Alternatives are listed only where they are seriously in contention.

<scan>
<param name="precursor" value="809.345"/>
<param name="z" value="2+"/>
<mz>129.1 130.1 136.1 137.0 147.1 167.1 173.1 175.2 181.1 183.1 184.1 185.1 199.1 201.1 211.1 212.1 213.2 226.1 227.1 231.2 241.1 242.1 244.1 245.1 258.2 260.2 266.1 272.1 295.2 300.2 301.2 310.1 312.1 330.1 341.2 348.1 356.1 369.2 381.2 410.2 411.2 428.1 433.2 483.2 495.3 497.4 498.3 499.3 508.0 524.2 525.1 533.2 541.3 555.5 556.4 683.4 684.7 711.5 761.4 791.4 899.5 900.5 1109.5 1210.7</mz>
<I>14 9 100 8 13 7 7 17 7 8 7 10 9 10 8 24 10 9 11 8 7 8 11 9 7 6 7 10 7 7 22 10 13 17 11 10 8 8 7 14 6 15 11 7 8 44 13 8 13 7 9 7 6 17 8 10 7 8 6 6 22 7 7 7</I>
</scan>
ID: S[+79.9663]AAES[+79.9663]ISESVPVGPK (medium, 70%); S[+79.9663]AAESIS[+79.9663]ESVPVGPK (very low, 25%)
Localization is not certain.
Protein: Ubiquitin carboxyl-terminal hydrolase 5 (Usp5, P56399)
Precursor neutral mass: 1616.675 Da
Peak identities (top candidate): 129.1 -> y1-18; 147.1 -> y1; 211.1 -> a2; 212.1 -> b3-98; 226.1 -> y2-18; 227.1 -> y2-17; 244.1 -> y2; 301.2 -> y3; 310.1 -> b3; 341.2 -> b4-98; 497.4 -> y5; 498.3 -> y5+i; 508.0 -> b5-98; 541.3 -> y11-98^2; 683.4 -> y7; 899.5 -> y9; 900.5 -> y9+i; 1210.7 -> y12-98

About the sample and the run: This one is from Mus musculus. Data acquired on Orbitrap Fusion Lumos. The fragment scans are low resolution (about ±0.5 m/z).